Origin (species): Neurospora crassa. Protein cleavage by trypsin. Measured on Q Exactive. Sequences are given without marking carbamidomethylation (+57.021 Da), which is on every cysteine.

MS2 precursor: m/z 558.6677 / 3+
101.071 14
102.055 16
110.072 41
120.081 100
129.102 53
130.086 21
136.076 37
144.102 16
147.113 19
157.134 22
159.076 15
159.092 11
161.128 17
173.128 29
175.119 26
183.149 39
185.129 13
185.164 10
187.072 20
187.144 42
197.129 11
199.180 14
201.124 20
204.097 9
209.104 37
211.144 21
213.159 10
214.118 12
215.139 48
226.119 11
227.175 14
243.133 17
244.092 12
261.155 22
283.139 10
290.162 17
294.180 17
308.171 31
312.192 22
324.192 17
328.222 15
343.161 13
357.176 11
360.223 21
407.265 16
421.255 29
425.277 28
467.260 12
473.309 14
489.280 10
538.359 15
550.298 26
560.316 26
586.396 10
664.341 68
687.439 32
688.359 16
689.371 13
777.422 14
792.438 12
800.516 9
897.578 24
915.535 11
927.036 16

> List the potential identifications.
HAVLENIPLTLIVNK
Probability correct: 99%

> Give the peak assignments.
  147.113 y1
  261.155 y2
  360.223 y3
  473.309 y4
  586.396 y5
  687.439 y6
  800.516 y7
  897.578 y8
  209.104 b2
  308.171 b3
  421.255 b4
  550.298 b5
  664.341 b6
  777.422 b7
  129.102 y1-H2O
  130.086 y1-NH3
  290.162 b3-H2O
  294.180 int. PLT-H2O
  312.192 int. PLT
  328.222 int. LTL
  357.176 int. LEN
  425.277 int. IPLT
  538.359 int. PLTLI
  102.055 Imm-E
  110.072 Imm-H

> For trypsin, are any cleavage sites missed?
No.

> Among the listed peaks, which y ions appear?
y1, y2, y3, y4, y5, y6, y7 and y8.